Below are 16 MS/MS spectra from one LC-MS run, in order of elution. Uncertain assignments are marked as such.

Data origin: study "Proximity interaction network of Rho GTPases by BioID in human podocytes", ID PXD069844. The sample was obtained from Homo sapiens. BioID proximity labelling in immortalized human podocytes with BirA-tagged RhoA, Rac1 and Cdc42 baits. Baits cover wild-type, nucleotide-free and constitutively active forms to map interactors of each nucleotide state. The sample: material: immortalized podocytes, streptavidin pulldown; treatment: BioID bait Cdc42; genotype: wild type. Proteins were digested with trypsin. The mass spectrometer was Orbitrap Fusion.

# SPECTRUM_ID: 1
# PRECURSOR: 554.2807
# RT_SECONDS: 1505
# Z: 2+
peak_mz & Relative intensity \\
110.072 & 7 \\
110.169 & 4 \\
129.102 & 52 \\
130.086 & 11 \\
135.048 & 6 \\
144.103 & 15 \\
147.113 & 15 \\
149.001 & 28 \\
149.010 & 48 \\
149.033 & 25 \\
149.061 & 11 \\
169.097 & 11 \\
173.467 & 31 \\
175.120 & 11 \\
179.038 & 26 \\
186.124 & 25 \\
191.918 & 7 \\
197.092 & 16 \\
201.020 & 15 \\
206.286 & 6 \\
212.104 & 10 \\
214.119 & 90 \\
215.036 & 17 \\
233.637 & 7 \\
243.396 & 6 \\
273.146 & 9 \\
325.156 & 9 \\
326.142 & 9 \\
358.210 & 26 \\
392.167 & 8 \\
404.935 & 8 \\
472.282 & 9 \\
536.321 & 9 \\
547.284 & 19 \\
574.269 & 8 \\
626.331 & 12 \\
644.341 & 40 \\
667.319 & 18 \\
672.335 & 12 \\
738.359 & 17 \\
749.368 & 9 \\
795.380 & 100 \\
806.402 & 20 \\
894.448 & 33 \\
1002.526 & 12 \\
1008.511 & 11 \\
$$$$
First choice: VNVGAGS[+27.9949]HPNK [probable]
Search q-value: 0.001 | Protein's organism: Homo sapiens
Peak labels: y1 147.11; y3 358.21; y6 667.32; y7 738.36; y8 795.38; y9 894.45; b2 214.12; y1-H2O 129.10; y1-NH3 130.09; y6-H2O++ 325.16; b2-NH3 197.09; a2 186.12; internal PN 212.10; immonium H 110.07

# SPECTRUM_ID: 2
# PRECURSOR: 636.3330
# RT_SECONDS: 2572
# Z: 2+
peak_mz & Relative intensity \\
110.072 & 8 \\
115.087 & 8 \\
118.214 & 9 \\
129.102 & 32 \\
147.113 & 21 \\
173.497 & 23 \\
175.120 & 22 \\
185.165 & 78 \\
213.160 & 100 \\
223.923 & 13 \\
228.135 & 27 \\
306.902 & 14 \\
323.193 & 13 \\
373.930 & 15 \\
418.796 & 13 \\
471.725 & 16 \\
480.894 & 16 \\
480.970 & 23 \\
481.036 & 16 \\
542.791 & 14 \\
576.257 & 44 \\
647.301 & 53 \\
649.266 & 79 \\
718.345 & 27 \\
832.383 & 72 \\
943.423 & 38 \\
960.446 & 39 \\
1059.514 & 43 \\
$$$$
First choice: VLVQNAAGS[+27.9949]QEK [probable]
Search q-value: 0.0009 | Protein's organism: Homo sapiens
Peak labels: y1 147.11; y5 576.26; y6 647.30; y7 718.35; y8 832.38; y9 960.45; y10 1059.51; b2 213.16; y1-H2O 129.10; y9-NH3 943.42; y9-H2O++ 471.73; a2 185.17; internal VQ 228.14

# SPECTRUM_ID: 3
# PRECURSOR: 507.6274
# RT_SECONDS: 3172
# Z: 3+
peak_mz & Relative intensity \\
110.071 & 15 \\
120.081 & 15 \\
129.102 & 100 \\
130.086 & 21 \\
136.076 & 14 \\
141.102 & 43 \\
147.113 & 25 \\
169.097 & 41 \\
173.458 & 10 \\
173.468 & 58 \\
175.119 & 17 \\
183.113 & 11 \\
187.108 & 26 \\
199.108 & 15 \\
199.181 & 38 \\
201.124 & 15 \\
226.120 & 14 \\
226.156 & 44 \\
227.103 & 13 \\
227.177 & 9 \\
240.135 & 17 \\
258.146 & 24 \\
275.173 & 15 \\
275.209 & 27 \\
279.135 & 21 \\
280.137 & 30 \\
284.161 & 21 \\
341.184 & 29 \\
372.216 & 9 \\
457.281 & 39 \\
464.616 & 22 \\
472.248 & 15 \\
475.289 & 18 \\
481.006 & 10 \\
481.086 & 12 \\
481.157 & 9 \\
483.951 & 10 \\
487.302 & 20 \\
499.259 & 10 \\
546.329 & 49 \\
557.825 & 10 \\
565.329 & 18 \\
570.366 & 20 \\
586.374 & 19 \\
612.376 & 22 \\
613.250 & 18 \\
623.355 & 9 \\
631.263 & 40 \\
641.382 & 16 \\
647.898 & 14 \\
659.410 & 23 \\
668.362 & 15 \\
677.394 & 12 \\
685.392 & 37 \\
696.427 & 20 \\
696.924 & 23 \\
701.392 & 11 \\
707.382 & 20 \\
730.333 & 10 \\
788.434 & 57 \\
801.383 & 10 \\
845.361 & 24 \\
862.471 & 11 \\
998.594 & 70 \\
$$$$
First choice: APAPK[+58.0055]PELIAAEKK [likely]
Peak labels: y1 147.11; y2 275.21; y4 475.29; y5 546.33; y6 659.41; y9 998.59; y11++ 641.38; y13+++ 483.95; b2 169.10; b3 240.14; b8 862.47; y1-H2O 129.10; y1-NH3 130.09; y4-H2O 457.28; a2 141.10

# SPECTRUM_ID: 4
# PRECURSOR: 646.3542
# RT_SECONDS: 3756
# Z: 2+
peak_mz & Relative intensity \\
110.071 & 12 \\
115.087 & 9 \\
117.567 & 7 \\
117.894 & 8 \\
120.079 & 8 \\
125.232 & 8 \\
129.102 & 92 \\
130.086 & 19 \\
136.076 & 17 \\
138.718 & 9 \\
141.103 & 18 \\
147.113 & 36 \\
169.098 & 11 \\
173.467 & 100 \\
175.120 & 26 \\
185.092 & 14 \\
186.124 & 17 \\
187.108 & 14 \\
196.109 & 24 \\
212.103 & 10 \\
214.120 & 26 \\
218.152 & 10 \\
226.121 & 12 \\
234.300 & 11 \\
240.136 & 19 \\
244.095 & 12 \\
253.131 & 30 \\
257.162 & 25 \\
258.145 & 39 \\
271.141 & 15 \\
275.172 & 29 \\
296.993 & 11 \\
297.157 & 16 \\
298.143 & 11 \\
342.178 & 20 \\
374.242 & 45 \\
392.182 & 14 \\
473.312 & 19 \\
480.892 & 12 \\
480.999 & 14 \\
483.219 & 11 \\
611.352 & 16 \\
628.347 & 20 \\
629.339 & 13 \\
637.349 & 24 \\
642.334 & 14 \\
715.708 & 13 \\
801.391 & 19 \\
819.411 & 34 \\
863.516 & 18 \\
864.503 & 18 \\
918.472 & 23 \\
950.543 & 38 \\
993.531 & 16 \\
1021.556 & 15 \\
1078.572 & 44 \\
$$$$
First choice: [+27.9949]-GKGASGSFVVVQK [probable]
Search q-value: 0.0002 | Protein's organism: Homo sapiens
Peak labels: y1 147.11; y2 275.17; y3 374.24; y4 473.31; y8 863.52; y9 950.54; y10 1021.56; y11 1078.57; b2 214.12; b3 271.14; b4 342.18; b9 819.41; b10 918.47; y1-H2O 129.10; y1-NH3 130.09; y2-H2O 257.16; y2-NH3 258.15; b2-H2O 196.11; b3-H2O 253.13; b9-H2O 801.39; a2 186.12; parent-H2O++ 637.35; immonium F 120.08

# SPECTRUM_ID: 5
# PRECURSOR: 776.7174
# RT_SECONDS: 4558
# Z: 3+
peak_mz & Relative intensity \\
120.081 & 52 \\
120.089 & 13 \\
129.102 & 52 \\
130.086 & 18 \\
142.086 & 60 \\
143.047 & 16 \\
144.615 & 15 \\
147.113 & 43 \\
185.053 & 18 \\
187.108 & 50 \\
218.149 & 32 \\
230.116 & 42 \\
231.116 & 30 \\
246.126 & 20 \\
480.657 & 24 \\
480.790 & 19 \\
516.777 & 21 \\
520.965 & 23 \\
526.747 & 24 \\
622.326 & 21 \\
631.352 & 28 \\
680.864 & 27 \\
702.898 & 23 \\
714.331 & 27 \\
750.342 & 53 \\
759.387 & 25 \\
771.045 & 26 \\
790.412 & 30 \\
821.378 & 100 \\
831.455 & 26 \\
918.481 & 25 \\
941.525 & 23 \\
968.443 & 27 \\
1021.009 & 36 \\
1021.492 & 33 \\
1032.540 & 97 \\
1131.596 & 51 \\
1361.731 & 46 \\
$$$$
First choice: K[+58.0055]TC[+58.0055]TTVAFTQVNSEDKGALAK [likely]
Peak labels: y1 147.11; y2 218.15; y8 831.46; y9 918.48; y10 1032.54; y10++ 516.78; y11 1131.60; y13++ 680.86; y19++ 1021.01; b6 750.34; b7 821.38; b8 968.44; y1-H2O 129.10; y1-NH3 130.09; b9-NH3++ 526.75; parent-NH3+++ 771.05; internal TQ 230.12; immonium F 120.08

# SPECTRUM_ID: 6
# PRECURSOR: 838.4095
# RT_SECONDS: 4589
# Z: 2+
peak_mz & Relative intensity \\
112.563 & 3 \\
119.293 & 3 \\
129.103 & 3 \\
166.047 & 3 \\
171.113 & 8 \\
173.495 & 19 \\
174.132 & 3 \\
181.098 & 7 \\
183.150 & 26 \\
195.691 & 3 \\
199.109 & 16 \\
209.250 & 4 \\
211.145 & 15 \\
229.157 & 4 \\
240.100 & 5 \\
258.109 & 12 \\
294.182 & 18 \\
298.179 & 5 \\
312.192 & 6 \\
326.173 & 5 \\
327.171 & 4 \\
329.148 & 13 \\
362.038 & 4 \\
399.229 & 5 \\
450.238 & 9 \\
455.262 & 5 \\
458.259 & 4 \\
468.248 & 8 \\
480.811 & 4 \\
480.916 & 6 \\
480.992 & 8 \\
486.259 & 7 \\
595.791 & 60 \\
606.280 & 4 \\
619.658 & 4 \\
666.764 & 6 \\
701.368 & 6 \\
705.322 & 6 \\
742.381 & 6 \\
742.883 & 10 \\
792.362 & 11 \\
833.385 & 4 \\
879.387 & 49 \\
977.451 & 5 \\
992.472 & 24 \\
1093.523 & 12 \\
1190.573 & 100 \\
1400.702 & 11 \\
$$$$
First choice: SSTPLPTISSS[+27.9949]AENTR [unlikely]; SSTPLPTISSSAENT[+27.9949]R [unlikely]
Positional isomers that this scan does not fully resolve.
Peak labels, assuming the first: y6 705.32; y7 792.36; y8 879.39; y9 992.47; y10 1093.52; y11 1190.57; y11++ 595.79; y13 1400.70; b5 486.26; y14-H2O++ 742.38; b3-H2O 258.11; b5-H2O 468.25; internal TP-CO 171.11; internal TP-H2O 181.10; internal PL-CO 183.15; internal TP 199.11; internal PL 211.15; internal TPL-H2O 294.18; internal TPL 312.19; internal STPL 399.23; y14-H2O++ isotope 742.88

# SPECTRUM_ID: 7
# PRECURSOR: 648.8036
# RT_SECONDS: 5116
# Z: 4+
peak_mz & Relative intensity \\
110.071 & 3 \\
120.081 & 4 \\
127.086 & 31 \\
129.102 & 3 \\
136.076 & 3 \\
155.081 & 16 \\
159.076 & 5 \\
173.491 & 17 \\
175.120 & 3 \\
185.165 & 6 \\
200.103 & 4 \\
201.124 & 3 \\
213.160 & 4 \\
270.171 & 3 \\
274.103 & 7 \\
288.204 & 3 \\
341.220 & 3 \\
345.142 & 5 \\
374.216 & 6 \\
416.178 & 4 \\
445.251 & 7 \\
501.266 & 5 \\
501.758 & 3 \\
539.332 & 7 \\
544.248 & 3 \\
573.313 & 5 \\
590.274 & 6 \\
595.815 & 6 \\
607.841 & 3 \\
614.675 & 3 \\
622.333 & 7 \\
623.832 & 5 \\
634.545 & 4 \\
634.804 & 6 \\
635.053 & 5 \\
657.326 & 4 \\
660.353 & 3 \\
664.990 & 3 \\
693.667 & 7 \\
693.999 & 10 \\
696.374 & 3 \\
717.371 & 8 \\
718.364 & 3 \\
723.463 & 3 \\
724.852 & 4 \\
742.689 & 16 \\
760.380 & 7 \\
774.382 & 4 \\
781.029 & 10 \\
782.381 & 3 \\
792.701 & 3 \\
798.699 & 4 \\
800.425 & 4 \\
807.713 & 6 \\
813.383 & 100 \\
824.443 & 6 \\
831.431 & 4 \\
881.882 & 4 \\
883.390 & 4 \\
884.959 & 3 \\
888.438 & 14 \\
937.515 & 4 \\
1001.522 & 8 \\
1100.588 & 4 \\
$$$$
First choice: no peptide assigned

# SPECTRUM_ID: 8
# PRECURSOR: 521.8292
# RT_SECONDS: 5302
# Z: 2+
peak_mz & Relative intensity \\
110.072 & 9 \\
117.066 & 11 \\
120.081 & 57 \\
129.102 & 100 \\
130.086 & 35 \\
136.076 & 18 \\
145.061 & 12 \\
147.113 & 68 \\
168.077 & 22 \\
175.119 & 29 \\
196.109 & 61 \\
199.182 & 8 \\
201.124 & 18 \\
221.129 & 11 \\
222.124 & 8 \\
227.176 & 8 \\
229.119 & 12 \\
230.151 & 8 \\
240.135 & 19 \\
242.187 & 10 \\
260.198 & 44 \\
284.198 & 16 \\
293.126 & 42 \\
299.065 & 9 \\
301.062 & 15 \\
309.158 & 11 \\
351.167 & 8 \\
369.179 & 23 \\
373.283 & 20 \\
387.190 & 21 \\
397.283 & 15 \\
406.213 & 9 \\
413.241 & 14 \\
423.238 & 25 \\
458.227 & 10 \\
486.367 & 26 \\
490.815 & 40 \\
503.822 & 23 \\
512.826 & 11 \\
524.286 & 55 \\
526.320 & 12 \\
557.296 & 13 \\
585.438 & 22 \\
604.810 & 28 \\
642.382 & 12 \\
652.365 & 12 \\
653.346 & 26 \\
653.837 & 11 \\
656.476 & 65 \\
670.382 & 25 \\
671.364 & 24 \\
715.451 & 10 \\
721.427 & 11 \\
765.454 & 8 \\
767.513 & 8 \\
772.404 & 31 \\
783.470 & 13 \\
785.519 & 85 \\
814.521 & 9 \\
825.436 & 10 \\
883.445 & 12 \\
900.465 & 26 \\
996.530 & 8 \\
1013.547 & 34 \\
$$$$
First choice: [+27.9949]-TKEAVLLLK [probable]
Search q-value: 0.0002 | Protein's organism: Homo sapiens
Peak labels: y1 147.11; y2 260.20; y3 373.28; y4 486.37; y5 585.44; y6 656.48; y7 785.52; b3 387.19; b4 458.23; b5 557.30; b6 670.38; b7 783.47; y1-H2O 129.10; y1-NH3 130.09; y2-H2O 242.19; y7-H2O 767.51; b2-H2O 240.14; b3-H2O 369.18; b6-H2O 652.37; b7-H2O 765.45; a2 230.15; a6 642.38; parent-H2O++ 512.83; internal AVL 284.20; internal AVLL 397.28; internal EAVL 413.24

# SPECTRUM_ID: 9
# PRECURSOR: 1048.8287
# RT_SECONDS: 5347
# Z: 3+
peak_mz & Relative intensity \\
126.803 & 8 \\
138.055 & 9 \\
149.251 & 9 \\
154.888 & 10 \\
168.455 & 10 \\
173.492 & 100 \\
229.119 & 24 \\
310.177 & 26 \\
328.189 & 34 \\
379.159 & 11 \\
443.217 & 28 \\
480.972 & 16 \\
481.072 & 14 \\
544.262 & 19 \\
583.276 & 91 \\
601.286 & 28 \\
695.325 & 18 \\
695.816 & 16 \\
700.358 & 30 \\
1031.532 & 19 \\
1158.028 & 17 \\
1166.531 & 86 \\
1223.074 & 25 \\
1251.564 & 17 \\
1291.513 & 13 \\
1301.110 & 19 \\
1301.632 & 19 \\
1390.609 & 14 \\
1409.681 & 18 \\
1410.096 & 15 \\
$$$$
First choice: [+27.9949]-VTVDTGVIPASEEKAETPTAAEDDNEGDKK [possible]
Peak labels: y22++ 1166.53; y23++ 1223.07; y25++ 1301.11; b2 229.12; b3 328.19; b4 443.22; b5 544.26; b6 601.29; b7 700.36; y22-NH3++ 1158.03; b3-H2O 310.18; b6-H2O 583.28

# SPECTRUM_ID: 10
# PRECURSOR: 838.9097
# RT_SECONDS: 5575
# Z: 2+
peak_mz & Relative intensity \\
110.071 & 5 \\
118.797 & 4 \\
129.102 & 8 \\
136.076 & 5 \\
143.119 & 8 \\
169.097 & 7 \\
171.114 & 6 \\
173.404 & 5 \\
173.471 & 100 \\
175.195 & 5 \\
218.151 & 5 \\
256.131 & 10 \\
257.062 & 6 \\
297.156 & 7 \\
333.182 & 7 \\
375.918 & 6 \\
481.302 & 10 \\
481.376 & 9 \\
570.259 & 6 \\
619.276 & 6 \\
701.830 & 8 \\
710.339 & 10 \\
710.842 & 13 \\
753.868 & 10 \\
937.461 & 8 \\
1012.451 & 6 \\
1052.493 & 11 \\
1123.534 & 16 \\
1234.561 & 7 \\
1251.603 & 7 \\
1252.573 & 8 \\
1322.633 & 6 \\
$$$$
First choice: GLSPAQADSQFLEN[+0.9840]AK [probable]
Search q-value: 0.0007 | Protein's organism: Homo sapiens
Peak labels: y2 218.15; y3 333.18; y8 937.46; y9 1052.49; y10 1123.53; y11 1251.60; y12 1322.63; y13++ 710.34; y14++ 753.87; b2 171.11; y1-H2O 129.10; y11-NH3 1234.56; y13-NH3++ 701.83; a2 143.12; internal SPA 256.13; internal PAQ 297.16; internal PAQADS 570.26; y13++ isotope 710.84

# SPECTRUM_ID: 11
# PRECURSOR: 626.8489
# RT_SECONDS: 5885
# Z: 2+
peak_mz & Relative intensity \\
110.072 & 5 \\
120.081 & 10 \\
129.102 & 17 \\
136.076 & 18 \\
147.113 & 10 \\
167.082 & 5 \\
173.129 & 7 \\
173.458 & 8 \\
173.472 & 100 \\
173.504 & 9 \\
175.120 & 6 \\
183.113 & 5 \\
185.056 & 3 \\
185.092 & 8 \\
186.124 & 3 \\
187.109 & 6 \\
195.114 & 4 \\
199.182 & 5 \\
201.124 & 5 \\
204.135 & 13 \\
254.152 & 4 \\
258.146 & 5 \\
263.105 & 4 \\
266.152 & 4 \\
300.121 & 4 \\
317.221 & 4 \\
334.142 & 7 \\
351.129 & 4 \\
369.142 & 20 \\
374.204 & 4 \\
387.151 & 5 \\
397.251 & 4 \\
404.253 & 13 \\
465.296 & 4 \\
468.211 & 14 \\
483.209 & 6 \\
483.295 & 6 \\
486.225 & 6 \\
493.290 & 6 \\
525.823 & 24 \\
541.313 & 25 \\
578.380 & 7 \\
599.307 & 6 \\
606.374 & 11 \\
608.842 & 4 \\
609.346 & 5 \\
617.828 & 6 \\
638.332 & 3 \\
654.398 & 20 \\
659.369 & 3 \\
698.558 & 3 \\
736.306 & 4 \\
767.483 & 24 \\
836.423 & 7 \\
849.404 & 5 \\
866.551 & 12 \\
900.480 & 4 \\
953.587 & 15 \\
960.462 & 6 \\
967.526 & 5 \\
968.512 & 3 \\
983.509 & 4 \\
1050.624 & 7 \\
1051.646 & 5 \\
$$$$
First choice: [+27.9949]-SSPSVLIHSLGK [likely]
Peak labels: y1 147.11; y2 204.14; y3 317.22; y4 404.25; y5 541.31; y6 654.40; y7 767.48; y8 866.55; y9 953.59; y10++ 525.82; b3 300.12; b4 387.15; b5 486.23; b6 599.31; y1-H2O 129.10; y2-H2O 186.12; y2-NH3 187.11; b2-H2O 185.06; b4-H2O 369.14; b5-H2O 468.21; internal SLG 258.15; immonium H 110.07

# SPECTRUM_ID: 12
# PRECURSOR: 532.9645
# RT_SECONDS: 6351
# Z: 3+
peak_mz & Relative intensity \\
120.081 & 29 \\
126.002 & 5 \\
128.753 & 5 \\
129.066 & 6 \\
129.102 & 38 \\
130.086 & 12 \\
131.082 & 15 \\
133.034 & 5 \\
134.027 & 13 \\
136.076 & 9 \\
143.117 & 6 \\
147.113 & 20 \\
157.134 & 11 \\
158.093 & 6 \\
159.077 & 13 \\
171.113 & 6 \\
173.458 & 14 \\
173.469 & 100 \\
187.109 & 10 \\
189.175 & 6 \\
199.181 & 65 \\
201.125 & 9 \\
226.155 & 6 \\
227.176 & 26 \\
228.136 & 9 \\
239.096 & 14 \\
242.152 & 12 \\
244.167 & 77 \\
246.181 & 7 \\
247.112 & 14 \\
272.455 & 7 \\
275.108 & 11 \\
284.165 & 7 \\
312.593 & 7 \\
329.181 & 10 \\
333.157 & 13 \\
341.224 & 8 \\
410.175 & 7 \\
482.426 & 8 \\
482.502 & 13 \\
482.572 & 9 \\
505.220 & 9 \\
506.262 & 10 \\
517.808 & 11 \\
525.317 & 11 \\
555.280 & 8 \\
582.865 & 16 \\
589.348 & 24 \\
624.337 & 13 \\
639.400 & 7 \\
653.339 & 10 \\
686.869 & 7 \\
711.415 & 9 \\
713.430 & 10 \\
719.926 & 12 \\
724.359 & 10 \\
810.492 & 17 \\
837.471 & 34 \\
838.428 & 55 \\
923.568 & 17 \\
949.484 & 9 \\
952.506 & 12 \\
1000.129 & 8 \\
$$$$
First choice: ASC[+58.0055]ILQLVK[+58.0055]HIQK [likely]
Peak labels: y1 147.11; y4 525.32; y5 711.42; y6 810.49; y7 923.57; y9++ 582.87; y10++ 639.40; b2 159.08; y1-H2O 129.10; y1-NH3 130.09; y8-NH3++ 517.81; b11-NH3++ 653.34; a2 131.08

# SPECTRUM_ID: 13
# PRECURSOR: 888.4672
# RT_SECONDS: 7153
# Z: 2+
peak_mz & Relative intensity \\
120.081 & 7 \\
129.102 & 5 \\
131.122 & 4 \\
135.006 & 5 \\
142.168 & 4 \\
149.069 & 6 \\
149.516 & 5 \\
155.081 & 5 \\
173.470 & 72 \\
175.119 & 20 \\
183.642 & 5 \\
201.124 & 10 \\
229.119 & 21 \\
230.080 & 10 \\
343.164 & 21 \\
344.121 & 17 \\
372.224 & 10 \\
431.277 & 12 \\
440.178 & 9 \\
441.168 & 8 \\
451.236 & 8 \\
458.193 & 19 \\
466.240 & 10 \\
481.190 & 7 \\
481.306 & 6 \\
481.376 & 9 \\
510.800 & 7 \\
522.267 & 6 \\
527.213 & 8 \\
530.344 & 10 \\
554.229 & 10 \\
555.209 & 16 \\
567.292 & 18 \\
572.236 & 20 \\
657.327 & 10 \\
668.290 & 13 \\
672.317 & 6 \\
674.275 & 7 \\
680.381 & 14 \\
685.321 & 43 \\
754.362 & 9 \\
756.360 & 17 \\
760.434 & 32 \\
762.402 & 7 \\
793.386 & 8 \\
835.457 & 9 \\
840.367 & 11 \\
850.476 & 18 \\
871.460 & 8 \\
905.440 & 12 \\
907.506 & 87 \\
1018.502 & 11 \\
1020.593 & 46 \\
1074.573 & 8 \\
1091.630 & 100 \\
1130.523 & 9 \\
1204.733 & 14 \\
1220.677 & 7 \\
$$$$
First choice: [+27.9949]-SINDNIAIFTEVQKR [possible]; S[+27.9949]INDNIAIFTEVQKR [unlikely]
Positional isomers that this scan does not fully resolve.
Peak labels, assuming the first: y1 175.12; y3 431.28; y4 530.34; y6 760.43; y7 907.51; y8 1020.59; y8++ 510.80; y9 1091.63; b2 229.12; b3 343.16; b4 458.19; b5 572.24; b6 685.32; b7 756.36; b4-H2O 440.18; b4-NH3 441.17; b5-H2O 554.23; b5-NH3 555.21; b6-NH3 668.29; a2 201.12; a6 657.33; internal ND 230.08; internal NDN 344.12; immonium F 120.08

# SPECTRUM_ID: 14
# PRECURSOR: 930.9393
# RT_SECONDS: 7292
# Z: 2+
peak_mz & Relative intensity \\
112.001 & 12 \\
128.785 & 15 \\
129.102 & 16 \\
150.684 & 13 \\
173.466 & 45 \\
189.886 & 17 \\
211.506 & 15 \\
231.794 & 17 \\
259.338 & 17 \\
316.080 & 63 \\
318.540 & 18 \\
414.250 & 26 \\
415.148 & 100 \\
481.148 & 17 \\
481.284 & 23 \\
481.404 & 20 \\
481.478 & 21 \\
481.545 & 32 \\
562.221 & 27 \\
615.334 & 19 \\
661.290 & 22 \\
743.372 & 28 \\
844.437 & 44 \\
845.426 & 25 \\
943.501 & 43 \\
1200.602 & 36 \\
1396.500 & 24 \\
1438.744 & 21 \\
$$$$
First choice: [+27.9949]-DDGVFVQEVTQNSPAAR [probable]
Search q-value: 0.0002 | Protein's organism: Homo sapiens
Peak labels: y4 414.25; y6 615.33; y7 743.37; y8 844.44; y9 943.50; y11 1200.60; b3 316.08; b4 415.15; b5 562.22; b6 661.29

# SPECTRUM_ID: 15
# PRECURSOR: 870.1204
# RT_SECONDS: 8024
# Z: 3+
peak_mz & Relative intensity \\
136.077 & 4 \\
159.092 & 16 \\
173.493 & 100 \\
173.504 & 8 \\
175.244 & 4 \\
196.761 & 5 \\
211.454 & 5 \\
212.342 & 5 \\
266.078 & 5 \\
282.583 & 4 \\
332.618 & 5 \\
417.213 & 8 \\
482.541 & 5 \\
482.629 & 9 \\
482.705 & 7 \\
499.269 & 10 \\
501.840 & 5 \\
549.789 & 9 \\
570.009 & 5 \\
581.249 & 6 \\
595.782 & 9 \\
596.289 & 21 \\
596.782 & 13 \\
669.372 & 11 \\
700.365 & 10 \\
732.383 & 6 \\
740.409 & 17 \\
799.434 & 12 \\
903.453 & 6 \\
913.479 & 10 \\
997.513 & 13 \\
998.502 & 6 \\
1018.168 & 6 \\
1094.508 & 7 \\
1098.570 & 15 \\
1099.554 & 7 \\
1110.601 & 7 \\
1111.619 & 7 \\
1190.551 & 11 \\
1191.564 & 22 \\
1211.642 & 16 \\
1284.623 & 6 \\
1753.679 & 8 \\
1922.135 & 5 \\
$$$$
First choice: RVEESVVNQGWITLQEAGINLD[-18.0106]R [probable]
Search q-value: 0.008 | Protein's organism: Escherichia coli
Peak labels: y4 499.27; y6 669.37; y7 740.41; y9 997.51; y10 1110.60; y11 1211.64; b6 700.37; b7 799.43; b8 913.48; b10 1098.57; b10++ 549.79; b11 1284.62; immonium W 159.09

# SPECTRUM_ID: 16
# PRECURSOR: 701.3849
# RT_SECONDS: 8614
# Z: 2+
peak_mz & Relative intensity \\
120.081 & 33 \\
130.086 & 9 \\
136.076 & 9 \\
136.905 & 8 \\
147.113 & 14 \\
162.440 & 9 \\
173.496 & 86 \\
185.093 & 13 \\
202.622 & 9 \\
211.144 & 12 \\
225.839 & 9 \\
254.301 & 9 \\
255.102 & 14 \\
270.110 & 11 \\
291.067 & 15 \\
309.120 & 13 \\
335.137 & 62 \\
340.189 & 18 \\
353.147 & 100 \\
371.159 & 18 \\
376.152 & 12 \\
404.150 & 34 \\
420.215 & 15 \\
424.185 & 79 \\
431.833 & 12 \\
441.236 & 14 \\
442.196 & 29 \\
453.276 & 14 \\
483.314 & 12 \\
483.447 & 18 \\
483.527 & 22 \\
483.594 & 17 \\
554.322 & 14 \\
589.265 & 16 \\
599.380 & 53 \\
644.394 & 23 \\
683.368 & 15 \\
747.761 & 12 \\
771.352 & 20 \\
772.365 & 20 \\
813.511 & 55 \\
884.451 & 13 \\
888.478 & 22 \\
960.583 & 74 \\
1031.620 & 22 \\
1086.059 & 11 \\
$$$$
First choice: AN[-17.0265]TTAFLTPLEIK [likely]
Peak labels: y1 147.11; y5 599.38; y7 813.51; y8 960.58; y9 1031.62; b3 270.11; b4 371.16; b5 442.20; b6 589.27; y1-NH3 130.09; b4-H2O 353.15; b5-H2O 424.19; internal PL 211.14; internal PLE 340.19; internal TPLE 441.24; internal PLEI 453.28; immonium F 120.08